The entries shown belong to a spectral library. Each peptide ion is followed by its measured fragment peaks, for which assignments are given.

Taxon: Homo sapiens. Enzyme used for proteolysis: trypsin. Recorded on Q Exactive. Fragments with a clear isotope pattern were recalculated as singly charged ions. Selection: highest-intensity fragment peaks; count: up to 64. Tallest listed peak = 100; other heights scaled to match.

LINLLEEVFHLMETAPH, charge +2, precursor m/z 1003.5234
155.080/5; 156.075/19 "y1"
199.179/30 "a2"; 201.086/17
210.875/6; 220.278/6
227.175/14 "b2"; 228.133/9 "internal IN"
235.118/33 "y2-H2O"; 253.128/82 "y2"
254.152/9; 314.171/28
339.574/7; 341.216/76 "b3"
454.299/18 "b4"; 503.983/10
685.293/12 "y6"; 810.453/9
830.695/9; 935.447/13 "y8"
1082.529/12 "y9"; 1181.580/15 "y10"
1290.156/41; 1321.749/13 "b11"
1439.648/34 "y12"; 1440.677/14
1526.312/11; 1552.752/29 "y13"
1735.837/13; 2006.033/100 "precursor"
ID confidence: 0.99

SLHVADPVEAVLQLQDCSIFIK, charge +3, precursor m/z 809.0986
143.117/2 "internal VA-CO"; 147.111/8 "y1"
169.132/2 "internal PV-CO"; 171.111/2 "internal VA"
175.116/2; 185.162/2
197.127/4 "internal PV"; 201.085/2 "internal EA"
201.121/3 "b2"; 214.153/2 "internal LQ-CO"
225.121/3; 228.132/3
234.999/2; 242.148/13 "internal LQ"
255.144/2; 260.196/4 "y2"
320.784/2; 338.179/4 "b3"
353.178/2; 360.685/2 "b7++"
361.194/3; 391.156/2
407.262/10 "y3"; 423.198/2 "internal HVAD"
437.249/3 "b4"; 440.225/2
532.289/3; 566.316/3
587.447/2; 601.064/2
602.793/2; 623.310/20 "b6"
636.836/2; 657.659/2
666.644/2; 699.351/9
710.384/6 "y6"; 720.359/3 "b7"
721.348/3; 791.436/4 "a8"
797.094/3; 802.430/7
802.754/3; 803.413/2 "precursor-NH3+++"
819.427/4; 819.435/8 "b8"
825.407/17 "y7"; 935.469/3 "y8-H2O"
936.449/3 "y8-NH3"; 940.498/3
948.473/55 "b9"; 953.465/40 "y8"
955.503/3; 1019.508/100 "b10"
1021.532/3; 1066.551/37 "y9"
1118.573/50 "b11"; 1168.603/4
1177.581/15 "y10-NH3"; 1194.609/25 "y10"
1231.652/10 "b12"; 1307.680/9 "y11"
1308.707/7; 1464.802/2
ID confidence: 0.99